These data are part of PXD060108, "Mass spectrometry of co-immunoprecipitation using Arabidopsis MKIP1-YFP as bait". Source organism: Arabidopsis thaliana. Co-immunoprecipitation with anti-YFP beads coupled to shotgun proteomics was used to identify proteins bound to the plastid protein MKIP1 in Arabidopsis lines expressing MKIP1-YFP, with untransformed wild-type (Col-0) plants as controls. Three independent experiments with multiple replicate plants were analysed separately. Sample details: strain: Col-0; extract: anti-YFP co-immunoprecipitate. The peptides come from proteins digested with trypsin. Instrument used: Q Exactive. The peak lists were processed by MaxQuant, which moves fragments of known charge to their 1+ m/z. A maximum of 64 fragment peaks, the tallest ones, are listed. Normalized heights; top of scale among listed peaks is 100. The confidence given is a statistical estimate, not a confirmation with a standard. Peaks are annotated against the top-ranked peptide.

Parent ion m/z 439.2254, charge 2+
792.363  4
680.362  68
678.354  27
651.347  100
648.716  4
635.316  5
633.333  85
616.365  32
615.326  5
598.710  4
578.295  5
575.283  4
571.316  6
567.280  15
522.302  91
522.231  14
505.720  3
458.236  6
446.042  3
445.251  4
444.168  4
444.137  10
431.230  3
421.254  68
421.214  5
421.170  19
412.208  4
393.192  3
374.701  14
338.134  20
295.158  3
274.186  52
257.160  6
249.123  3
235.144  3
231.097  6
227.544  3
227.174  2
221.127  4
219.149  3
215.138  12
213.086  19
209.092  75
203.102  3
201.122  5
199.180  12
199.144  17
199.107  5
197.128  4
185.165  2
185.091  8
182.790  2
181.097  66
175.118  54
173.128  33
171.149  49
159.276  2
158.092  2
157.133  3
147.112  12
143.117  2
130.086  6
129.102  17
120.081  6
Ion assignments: 120.08 -> F immonium; 158.09 -> y1-NH3; 175.12 -> y1; 199.11 -> a2; 203.10 -> ET-CO internal; 209.09 -> b2-H2O; 213.09 -> ET-H2O internal; 221.13 -> TF-CO internal; 231.10 -> ET internal; 249.12 -> TF internal; 257.16 -> y2-NH3; 274.19 -> y2; 338.13 -> b3-H2O; 374.70 -> y6^2+; 421.25 -> y3; 522.30 -> y4; 633.33 -> y5-H2O; 651.35 -> y5
Top candidate: EPETFVR
Probability correct: 0.99
Competing matches: none close
Modified residues: none
Elemental formula: C39H60N10O13
Calculated monoisotopic mass: 876.4341 Da
Precursor error: +2.4 ppm
Order not fixed by the main ion series: none